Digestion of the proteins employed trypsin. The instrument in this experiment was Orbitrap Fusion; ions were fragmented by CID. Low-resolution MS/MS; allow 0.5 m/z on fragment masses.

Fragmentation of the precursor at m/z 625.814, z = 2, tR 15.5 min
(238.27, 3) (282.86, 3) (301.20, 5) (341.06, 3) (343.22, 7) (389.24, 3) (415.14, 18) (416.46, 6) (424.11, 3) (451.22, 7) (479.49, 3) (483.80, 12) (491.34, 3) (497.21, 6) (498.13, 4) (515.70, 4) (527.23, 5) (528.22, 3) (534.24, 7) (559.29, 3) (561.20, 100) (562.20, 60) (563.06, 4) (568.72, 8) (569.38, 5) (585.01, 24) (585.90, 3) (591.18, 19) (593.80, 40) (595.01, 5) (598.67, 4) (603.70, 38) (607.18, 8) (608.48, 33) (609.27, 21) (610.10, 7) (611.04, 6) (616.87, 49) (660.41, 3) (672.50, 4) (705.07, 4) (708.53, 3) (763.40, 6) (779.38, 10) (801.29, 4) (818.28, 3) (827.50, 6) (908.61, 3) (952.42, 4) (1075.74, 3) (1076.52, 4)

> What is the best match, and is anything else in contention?
GTQHHVTM[+15.9949]PAR [90%]

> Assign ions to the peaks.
{"y3": 343.22, "b4": 424.11, "b5": 561.20, "y5": 591.18, "prec-18^2": 616.87, "b6": 660.41, "y7": 827.50, "b10": 1076.52}

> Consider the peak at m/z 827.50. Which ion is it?
The peak at m/z 827.50 comes from y7, that is, the last 7 residues (HVTMPAR), charge 1+.